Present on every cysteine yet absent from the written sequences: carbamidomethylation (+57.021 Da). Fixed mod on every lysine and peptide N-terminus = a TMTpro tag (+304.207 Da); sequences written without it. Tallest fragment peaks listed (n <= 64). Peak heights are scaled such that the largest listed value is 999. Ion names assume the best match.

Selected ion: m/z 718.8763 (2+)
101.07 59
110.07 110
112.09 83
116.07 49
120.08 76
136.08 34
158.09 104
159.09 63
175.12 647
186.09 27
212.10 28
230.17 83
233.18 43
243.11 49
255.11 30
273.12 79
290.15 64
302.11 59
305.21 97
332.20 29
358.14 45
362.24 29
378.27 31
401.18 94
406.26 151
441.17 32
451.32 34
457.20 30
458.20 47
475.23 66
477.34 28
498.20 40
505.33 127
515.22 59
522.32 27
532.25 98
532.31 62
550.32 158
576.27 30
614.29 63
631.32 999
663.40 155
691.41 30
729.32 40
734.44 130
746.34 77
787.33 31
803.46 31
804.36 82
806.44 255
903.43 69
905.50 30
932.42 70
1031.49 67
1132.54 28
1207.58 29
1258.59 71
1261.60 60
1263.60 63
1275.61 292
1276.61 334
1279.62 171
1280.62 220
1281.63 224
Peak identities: y1 (175.12) | y2 (290.15) | y4 (475.23) | y5 (532.25) | y6 (631.32) | y7 (746.34) | y8 (932.42) | y9 (1031.49) | b1 (406.26) | b2 (505.33) | b3 (691.41) | b4 (806.44) | b5 (905.50) | y1-NH3 (158.09) | y2-NH3 (273.12) | y3-NH3 (401.18) | y4-NH3 (458.20) | y5-NH3 (515.22) | y6-NH3 (614.29) | y7-NH3 (729.32) | a1 (378.27) | a2 (477.34) | internal-GQ (186.09) | internal-GGQ (243.11) | internal-WD (302.11) | internal-GGQD (358.14) | immonium Q (101.07) | immonium R-NH3 (112.09) | immonium W (159.09) | cleaved tag (305.21)
Putative peptide: TVWDVGGQDR
Certainty: very strong
Close rivals: nothing close
Modifications: only the fixed ones
Formula: C56[13C]7H98N16[15N]2O20
Bond coverage: 8 of 9
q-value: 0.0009
Protein match: ADP-ribosylation factor 4 (ARF4, P18085)
Species: Homo sapiens
Observed mass: 1435.738 Da
Peptide ends: one end was not made by the enzyme
Stretches of unproven order: G7-Q8

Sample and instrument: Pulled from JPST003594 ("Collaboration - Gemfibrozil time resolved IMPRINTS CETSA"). This one is from Homo sapiens. enzyme=trypsin. Acquisition: HCD on Q Exactive.